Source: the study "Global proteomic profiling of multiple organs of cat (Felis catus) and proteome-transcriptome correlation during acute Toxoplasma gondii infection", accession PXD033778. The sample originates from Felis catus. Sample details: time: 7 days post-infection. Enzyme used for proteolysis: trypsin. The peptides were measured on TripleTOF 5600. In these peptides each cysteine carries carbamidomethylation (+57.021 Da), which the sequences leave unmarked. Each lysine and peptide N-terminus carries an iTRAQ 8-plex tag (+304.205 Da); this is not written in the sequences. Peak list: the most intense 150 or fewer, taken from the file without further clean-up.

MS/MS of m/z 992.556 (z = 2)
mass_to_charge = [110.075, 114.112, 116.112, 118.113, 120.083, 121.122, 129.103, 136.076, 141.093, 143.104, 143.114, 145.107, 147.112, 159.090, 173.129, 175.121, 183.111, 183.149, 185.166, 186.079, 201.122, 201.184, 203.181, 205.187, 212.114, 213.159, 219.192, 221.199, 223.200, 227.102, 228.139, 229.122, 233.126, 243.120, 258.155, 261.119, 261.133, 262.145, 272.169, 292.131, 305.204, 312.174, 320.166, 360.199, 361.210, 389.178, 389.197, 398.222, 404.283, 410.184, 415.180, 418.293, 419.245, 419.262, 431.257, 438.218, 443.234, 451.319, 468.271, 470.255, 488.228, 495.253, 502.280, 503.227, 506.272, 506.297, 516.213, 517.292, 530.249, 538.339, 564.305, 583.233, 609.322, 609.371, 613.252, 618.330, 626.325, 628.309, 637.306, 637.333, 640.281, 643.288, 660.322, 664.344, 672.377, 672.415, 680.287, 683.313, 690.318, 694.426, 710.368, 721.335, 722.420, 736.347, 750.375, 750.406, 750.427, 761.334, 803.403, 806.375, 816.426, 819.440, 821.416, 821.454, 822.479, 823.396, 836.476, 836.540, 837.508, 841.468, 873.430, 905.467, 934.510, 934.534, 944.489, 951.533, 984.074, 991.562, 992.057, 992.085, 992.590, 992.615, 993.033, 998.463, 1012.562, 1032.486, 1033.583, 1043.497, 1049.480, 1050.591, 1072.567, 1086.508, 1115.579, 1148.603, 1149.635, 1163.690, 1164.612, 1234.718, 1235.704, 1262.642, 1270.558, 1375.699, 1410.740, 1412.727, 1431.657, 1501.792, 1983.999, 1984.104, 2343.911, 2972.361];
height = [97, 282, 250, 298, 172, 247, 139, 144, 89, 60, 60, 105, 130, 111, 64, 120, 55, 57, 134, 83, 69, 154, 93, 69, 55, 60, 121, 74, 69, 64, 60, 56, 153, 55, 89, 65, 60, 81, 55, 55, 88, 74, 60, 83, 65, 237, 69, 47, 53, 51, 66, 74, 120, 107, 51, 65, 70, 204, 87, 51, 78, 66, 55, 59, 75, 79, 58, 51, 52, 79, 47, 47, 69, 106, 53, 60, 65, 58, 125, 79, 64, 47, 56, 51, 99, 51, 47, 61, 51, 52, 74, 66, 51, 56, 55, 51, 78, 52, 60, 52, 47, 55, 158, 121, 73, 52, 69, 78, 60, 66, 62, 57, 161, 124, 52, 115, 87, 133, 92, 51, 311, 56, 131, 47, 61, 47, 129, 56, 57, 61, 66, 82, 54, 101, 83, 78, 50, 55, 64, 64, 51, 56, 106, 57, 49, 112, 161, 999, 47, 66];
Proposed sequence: NSMIALVDNLASK
Estimated probability: 0.90
Share of listed intensity explained: 20%
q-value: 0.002
From protein: Unconventional myosin-Id (MYO1E, A0ABI7Y7B4)
Measured neutral mass: 1983.097 Da
Peak assignments: 451.319 y1, 951.533 y6, 1050.591 y7, 1163.690 y8, 1234.718 y9, 419.262 b1, 506.297 b2, 637.333 b3, 750.427 b4, 821.454 b5, 934.534 b6, 1033.583 b7, 934.510 y6-NH3, 517.292 y7-NH3++, 609.322 a3, 722.420 a4, 984.074 precursor-NH3++, 114.112 tag reporter, 116.112 tag reporter, 118.113 tag reporter, 121.122 tag reporter